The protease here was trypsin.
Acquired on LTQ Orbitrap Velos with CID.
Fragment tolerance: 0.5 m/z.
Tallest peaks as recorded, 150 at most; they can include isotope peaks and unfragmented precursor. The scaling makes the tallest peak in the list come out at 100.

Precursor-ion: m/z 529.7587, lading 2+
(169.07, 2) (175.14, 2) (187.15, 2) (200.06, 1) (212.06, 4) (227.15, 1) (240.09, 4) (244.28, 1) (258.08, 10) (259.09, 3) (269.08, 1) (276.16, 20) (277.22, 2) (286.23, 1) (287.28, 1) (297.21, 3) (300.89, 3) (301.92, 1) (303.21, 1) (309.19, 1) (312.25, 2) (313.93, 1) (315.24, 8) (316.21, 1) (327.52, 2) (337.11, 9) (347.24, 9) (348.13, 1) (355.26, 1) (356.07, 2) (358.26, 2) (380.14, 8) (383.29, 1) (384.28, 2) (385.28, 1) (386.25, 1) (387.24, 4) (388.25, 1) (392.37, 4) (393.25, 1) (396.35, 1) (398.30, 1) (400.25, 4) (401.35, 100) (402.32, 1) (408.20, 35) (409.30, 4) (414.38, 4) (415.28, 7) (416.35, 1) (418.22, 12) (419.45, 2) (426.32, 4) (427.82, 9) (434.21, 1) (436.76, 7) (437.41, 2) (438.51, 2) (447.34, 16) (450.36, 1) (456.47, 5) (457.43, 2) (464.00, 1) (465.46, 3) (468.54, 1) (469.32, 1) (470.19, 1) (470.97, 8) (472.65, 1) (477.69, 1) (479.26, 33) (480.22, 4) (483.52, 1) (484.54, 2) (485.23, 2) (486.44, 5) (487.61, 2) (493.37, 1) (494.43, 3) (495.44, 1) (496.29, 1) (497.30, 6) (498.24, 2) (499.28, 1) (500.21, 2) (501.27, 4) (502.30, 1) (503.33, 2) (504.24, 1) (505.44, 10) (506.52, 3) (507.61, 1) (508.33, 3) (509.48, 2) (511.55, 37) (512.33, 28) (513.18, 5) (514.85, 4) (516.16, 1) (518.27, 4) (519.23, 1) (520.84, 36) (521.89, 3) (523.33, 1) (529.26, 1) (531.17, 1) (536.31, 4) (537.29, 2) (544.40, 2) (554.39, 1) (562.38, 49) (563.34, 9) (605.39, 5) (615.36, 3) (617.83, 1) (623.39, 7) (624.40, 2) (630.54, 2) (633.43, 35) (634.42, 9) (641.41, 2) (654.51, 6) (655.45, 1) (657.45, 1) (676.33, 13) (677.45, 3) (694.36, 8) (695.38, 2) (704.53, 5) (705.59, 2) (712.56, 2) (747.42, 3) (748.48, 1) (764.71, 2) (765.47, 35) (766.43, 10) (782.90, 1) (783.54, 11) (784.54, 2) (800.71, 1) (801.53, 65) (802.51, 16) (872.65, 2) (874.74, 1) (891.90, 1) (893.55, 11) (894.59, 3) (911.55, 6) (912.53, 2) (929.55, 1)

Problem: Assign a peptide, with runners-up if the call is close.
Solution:
- EGAPAAGSAAKE 0.99

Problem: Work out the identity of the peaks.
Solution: 401.35 (y9++); 801.53 (y9); 562.38 (y6); 520.84 (precursor-H2O++); 633.43 (y7); 408.20 (b5-H2O); 765.47 (b10-H2O); 479.26 (b6-H2O); 276.16 (y2); 802.51 (y9 isotope); 418.22 (y4); 893.55 (b11-H2O); 783.54 (b10); 766.43 (b10-H2O isotope); 505.44 (y5); 258.08 (b3); 563.34 (y6 isotope); 427.82 (y10-H2O++); 347.24 (y3); 634.42 (y7 isotope); 337.11 (b4-H2O); 694.36 (b9-H2O); 623.39 (b8-H2O); 497.30 (b6); 704.53 (y8); 409.30 (b5-H2O isotope); 480.22 (b6-H2O isotope); 536.31 (b7-H2O); 426.32 (b5); 240.09 (b3-H2O); 615.36 (y7-H2O); 506.52 (y5 isotope); 624.40 (b8-H2O isotope); 498.24 (b6 isotope); 169.07 (b2-H2O); 544.40 (y6-H2O); 537.29 (b7-H2O isotope); 695.38 (b9-H2O isotope); 705.59 (y8 isotope)

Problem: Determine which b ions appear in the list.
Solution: b3, b5, b6 and b10.

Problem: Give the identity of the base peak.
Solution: For m/z 401.35, the assignment is y9++: the last 9 residues (PAAGSAAKE), charge 2+.

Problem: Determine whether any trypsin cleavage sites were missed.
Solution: missed=1; after K11.

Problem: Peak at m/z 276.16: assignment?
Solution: The identity of the m/z 276.16 peak is y2: the last 2 residues (KE), charge 1+.